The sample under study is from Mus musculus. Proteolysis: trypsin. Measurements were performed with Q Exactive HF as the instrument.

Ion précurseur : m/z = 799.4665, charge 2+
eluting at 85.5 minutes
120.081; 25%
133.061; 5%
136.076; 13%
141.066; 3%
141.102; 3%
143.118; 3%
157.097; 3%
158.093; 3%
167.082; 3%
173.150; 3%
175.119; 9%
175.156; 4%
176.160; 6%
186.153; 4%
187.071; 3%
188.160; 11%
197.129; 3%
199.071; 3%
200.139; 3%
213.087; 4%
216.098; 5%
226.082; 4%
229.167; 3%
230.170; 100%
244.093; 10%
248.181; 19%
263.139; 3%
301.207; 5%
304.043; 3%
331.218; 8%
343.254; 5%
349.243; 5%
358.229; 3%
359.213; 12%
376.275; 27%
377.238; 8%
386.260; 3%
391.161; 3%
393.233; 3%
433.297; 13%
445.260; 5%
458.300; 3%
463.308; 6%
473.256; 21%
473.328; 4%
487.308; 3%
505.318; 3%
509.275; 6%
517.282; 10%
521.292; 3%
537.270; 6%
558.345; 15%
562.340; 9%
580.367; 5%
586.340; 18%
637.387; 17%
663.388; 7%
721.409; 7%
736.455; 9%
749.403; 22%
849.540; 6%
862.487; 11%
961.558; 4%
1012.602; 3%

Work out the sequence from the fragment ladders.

Precursor record: m/z 799.4665 | charge 2+ | neutral mass 1596.918 Da.

y series (read from the C-terminus; start 19.018, water plus a proton):
y1 376.275: +357.257 = K(+229.16)
y2 433.297: +57.022 = G
y3 580.367: +147.070 = F
y4 637.387: +57.020 = G
y5 736.455: +99.068 = V
y6 849.540: +113.085 = L/I
y7 1012.602: +163.062 = Y
From the last y ion up to MH+: 585.32 = an unresolved gap

b ions, from the N-terminus, starting at a proton (1.007):
b1 359.213: +358.206 = E with the terminal +229.16
b2 473.256: +114.043 = N
b3 586.340: +113.084 = L/I
b4 749.403: +163.063 = Y
b5 862.487: +113.084 = L/I
b6 961.558: +99.071 = V

Peptide match [+229.1629]-ENLYLVGFGK[+229.1629]; calc. mass 1596.928 Da. Note that the steps do not separate L from I.

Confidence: high, 90%
Peak labels: Imm-F 120.081, Imm-Y 136.076, int VG 157.097, cleaved tag 230.170, a1 331.218, b1 359.213, y1 376.275, y2 433.297, a2 445.260, b2 473.256, a3 558.345, y3 580.367, b3 586.340, y4 637.387, a4 721.409, y5 736.455, b4 749.403, y6 849.540, b5 862.487, b6 961.558, y7 1012.602